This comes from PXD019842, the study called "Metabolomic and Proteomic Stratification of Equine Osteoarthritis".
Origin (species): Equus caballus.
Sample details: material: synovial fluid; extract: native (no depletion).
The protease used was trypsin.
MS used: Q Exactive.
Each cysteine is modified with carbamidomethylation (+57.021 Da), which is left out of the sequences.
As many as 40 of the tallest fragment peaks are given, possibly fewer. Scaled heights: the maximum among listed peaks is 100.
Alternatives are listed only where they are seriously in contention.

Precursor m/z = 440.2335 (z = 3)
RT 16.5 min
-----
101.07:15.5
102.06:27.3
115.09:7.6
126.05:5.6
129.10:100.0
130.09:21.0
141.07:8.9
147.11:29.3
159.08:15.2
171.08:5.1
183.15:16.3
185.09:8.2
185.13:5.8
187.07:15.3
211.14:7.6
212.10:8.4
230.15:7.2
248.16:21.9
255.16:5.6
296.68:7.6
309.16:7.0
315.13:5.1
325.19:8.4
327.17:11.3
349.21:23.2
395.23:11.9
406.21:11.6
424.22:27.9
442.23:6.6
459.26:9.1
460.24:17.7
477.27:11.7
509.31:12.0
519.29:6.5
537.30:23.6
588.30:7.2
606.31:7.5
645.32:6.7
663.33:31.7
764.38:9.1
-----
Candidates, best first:
  ESKPLTGEQTTK	0.99
Modified residues: none
Formula: C55H95N15O22
Monoisotopic mass: 1317.6776 Da
Error: +0.8 ppm
Share of listed intensity explained: 81%
Bonds covered: 8 of 11
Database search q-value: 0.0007
From protein: Fibronectin (FN1, Q28377)
Residues: 985-996
Protein's organism: Equus caballus
Matched peaks:
mz,ion
129.10,y1-H2O
663.33,y6
147.11,y1
424.22,b4-H2O
102.06,a1
537.30,b5-H2O
349.21,y3
248.16,y2
130.09,y1-NH3
460.24,y4-NH3
183.15,int. PL-CO
101.07,imm Q
187.07,int. GE
159.08,int. TG
477.27,y4
327.17,b3-H2O
764.38,y7
459.26,y4-H2O
141.07,int. TG-H2O
211.14,int. PL
606.31,y5
230.15,y2-H2O
588.30,y5-H2O
645.32,y6-H2O
442.23,b4
315.13,int. GEQ